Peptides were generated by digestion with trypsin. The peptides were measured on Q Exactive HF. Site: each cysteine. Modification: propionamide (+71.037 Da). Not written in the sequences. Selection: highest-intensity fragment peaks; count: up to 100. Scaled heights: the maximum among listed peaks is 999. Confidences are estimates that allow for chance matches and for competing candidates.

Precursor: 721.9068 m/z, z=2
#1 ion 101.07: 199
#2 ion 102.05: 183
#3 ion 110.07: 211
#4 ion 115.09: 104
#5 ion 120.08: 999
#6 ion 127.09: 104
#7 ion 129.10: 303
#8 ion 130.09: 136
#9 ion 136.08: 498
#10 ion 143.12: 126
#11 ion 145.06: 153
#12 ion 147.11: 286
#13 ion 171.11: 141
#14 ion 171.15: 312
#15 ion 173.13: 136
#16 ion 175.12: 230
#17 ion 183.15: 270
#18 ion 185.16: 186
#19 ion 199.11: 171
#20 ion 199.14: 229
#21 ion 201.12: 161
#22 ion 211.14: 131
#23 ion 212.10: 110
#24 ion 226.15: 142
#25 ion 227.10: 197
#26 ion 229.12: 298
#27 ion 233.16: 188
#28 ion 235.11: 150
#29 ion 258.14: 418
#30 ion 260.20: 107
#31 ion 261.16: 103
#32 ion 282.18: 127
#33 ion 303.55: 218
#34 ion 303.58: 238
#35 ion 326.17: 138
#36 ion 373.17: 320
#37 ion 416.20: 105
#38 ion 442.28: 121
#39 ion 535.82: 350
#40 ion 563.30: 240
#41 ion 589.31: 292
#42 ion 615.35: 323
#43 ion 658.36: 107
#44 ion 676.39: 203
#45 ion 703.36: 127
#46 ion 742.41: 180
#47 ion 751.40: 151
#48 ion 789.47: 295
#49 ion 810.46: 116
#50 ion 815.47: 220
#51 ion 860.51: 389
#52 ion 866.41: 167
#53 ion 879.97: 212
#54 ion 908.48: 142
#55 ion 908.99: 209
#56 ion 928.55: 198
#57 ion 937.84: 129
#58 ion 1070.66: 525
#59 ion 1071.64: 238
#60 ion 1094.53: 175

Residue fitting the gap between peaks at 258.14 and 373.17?
The two peaks differ by 115.03; this matches aspartate (D), residue mass 115.03.

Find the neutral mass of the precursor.
1441.799 Da [(m/z − 1.00728) × 2].

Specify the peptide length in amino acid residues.
Number of residues: 14.

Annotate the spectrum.
y1 at 147.11; y5 at 563.30; y6 at 676.39; y7 at 789.47; y8 at 860.51; y10 at 1070.66; y10++ at 535.82; b2 at 145.06; b3 at 258.14; b4 at 373.17; y1-H2O at 129.10; y1-NH3 at 130.09; int(PLA) at 282.18; int(LDP) at 326.17; immonium E at 102.05

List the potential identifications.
{"SGLDPLAILSEISK": "98%"}

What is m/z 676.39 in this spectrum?
Ion: y6. m/z: 676.39. Corresponds to the last 6 residues (LSEISK), charge 1+.

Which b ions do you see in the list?
b2, b3 and b4.

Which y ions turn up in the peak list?
y1, y5, y6, y7, y8 and y10.